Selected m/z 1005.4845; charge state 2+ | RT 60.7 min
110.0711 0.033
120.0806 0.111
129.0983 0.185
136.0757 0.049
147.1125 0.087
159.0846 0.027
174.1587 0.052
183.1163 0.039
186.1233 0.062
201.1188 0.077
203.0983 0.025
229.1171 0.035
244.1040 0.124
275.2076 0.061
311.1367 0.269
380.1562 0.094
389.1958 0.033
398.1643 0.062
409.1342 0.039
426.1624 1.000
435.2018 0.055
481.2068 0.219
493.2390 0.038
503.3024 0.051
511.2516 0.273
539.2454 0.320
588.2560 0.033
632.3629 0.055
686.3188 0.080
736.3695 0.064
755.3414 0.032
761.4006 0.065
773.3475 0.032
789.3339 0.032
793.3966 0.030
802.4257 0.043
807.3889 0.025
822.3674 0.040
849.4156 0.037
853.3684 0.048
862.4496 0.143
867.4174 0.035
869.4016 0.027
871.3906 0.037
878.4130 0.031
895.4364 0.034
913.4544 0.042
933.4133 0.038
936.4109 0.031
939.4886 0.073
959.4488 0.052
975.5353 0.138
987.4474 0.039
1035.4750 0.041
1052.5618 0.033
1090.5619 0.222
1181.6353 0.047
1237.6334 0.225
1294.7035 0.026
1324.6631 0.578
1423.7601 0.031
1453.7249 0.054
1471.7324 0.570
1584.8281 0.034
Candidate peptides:
#1 [Gln->pyro-Glu]-QAQDIFSFDLTEEEVKK, firm
Modifications: cyclisation to pyroglutamate on the N-terminus
Elemental formula: C90H136N20O32
Monoisotopic mass: 2008.9630 Da
Matched intensity: 69%
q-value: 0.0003
Neutral mass: 2008.954 Da
Order not fixed by the main ion series: Q1-Q3, E13-V15
Marked peaks:
110.0711 0.033 (?)
120.0806 0.111 (imm. F)
129.0983 0.185 (?)
136.0757 0.049 (?)
147.1125 0.087 (y1+)
159.0846 0.027 (?)
174.1587 0.052 (?)
183.1163 0.039 (?)
186.1233 0.062 (?)
201.1188 0.077 (?)
203.0983 0.025 (?)
229.1171 0.035 (int. DI)
244.1040 0.124 (?)
275.2076 0.061 (y2+)
311.1367 0.269 (b3+)
380.1562 0.094 (?)
389.1958 0.033 (?)
398.1643 0.062 (a4+)
409.1342 0.039 (b4-NH3+)
426.1624 1.000 (b4+)
435.2018 0.055 (?)
481.2068 0.219 (?)
493.2390 0.038 (?)
503.3024 0.051 (?)
511.2516 0.273 (a5+)
539.2454 0.320 (b5+)
588.2560 0.033 (?)
632.3629 0.055 (y5+)
686.3188 0.080 (b6+)
736.3695 0.064 (y12++)
755.3414 0.032 (b7-H2O+)
761.4006 0.065 (y6+)
773.3475 0.032 (b7+)
789.3339 0.032 (?)
793.3966 0.030 (?)
802.4257 0.043 (?)
807.3889 0.025 (?)
822.3674 0.040 (?)
849.4156 0.037 (?)
853.3684 0.048 (?)
862.4496 0.143 (y7+)
867.4174 0.035 (?)
869.4016 0.027 (?)
871.3906 0.037 (?)
878.4130 0.031 (?)
895.4364 0.034 (?)
913.4544 0.042 (?)
933.4133 0.038 (?)
936.4109 0.031 (?)
939.4886 0.073 (?)
959.4488 0.052 (?)
975.5353 0.138 (y8+)
987.4474 0.039 (?)
1035.4750 0.041 (?)
1052.5618 0.033 (?)
1090.5619 0.222 (y9+)
1181.6353 0.047 (?)
1237.6334 0.225 (y10+)
1294.7035 0.026 (?)
1324.6631 0.578 (y11+)
1423.7601 0.031 (?)
1453.7249 0.054 (y12-H2O+)
1471.7324 0.570 (y12+)
1584.8281 0.034 (y13+)

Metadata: The enzyme used for digestion was trypsin.